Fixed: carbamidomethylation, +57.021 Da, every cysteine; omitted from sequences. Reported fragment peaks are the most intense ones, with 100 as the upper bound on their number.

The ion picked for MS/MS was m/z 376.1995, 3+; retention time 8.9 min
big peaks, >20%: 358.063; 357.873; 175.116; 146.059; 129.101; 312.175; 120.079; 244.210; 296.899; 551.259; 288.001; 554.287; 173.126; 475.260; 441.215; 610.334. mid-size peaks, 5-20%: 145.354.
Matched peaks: y1 at 175.116 | y2 at 312.175 | y3 at 441.215
First choice: KIDSELEHR (prob. 90%)
Mods: none
Chemical formula: C47H79N15O17
Calculated mass: 1125.5778 Da
Error: -1.0 ppm
Intensity explained: 17%
Bond coverage: 3 of 8
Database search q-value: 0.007
Residues the ladder does not order: K1-L6

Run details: Taxonomy: Arabidopsis thaliana. The proteins underwent trypsin digestion. The spectra come from Orbitrap Exploris 480, and fragmentation was by HCD.